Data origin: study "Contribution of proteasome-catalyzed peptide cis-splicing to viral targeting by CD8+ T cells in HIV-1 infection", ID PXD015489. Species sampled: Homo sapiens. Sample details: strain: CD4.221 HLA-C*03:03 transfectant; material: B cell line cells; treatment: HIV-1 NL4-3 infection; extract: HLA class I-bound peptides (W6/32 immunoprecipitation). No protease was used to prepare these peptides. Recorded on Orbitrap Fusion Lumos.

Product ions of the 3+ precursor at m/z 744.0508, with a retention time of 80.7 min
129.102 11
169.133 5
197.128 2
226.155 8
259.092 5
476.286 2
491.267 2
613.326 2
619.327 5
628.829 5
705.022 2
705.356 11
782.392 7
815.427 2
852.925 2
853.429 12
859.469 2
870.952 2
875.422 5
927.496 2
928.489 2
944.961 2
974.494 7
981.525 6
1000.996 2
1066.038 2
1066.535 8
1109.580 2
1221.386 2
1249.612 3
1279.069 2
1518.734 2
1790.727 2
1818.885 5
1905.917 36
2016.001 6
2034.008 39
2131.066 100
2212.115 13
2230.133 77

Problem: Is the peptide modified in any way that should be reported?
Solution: Modifications to report: none.

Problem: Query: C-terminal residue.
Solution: The residue is glutamate (E).

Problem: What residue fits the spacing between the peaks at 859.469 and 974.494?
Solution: The gap is 115.025, which matches aspartate (D), residue mass 115.027.

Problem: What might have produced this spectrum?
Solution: VPKSNSVFDFQKAYKLTEE (confidence 99%)

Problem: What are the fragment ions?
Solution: 169.133 = a2, 197.128 = b2, 226.155 = int PK, 259.092 = y2-18, 476.286 = int AYKL, 491.267 = y8^2, 613.326 = b6, 619.327 = y5, 628.829 = y10^2, 782.392 = y6, 852.925 = y14^2, 853.429 = y7, 859.469 = b8, 974.494 = b9, 981.525 = y8, 1066.038 = y18^2, 1109.580 = y9, 1249.612 = b11, 1518.734 = y12, 1818.885 = y15, 1905.917 = y16, 2016.001 = y17-18, 2034.008 = y17, 2131.066 = y18, 2230.133 = p

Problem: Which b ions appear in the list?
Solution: b2, b6, b8, b9 and b11.

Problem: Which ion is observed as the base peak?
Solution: At m/z 2131.066 the ion is y18, which denotes the last 18 residues (PKSNSVFDFQKAYKLTEE), charge 1+.

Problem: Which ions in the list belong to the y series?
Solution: y5, y6, y7, y8, y9, y10, y12, y14, y15, y16, y17 and y18.